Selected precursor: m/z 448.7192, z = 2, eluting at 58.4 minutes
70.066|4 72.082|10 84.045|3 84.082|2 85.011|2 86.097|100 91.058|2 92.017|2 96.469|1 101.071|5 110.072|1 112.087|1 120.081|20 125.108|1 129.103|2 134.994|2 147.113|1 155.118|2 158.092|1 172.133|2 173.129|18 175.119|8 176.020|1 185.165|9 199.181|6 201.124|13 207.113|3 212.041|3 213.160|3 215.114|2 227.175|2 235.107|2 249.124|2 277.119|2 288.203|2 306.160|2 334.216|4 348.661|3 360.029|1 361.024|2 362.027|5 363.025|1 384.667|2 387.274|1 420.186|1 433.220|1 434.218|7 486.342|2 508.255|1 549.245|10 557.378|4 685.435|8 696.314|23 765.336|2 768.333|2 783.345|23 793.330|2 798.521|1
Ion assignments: 175.12 (y1); 306.16 (y2); 434.22 (y3); 549.25 (y4); 696.31 (y5); 348.66 (y5++); 783.35 (y6); 201.12 (b2); 158.09 (y1-NH3); 765.34 (y6-H2O); 173.13 (a2); 207.11 (internal SF-CO); 235.11 (internal SF); 84.05 (imm(Q-NH3)); 86.10 (imm(L/I)); 101.07 (imm(Q)); 112.09 (imm(R-NH3)); 120.08 (imm(F))
Candidate: LSFDQMR
Reliability: 99%
Modifications: none
Elemental formula: C38H61N11O12S
Calculated monoisotopic mass: 895.4222 Da
Precursor mass error: +1.8 ppm
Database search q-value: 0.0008
Protein match: glucuronosyltransferase (WBGene00091933, A0A2A6CZ85)
Taxon: Pristionchus pacificus
Precursor neutral mass: 895.424 Da
Residues the ladder does not order: none
Likely co-fragmented peptide: VLQAVVIR (2+, m/z 449.30): 213.16 (b2); 288.20 (y2); 387.27 (y3); 486.34 (y4); 557.38 (y5); 685.44 (y6); 798.52 (y7)

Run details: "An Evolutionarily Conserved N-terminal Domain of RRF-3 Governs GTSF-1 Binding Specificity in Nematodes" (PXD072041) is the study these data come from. The study's record names Caenorhabditis briggsae and Pristionchus pacificus. Recorded for this sample: material: whole animals (gravid adults); genotype: wild type; treatment: IgG control (rabbit IgG); time: adult; extract: immunoprecipitation. For digestion, trypsin was used. Peptides were fragmented with HCD and the spectra were recorded on Q Exactive Plus.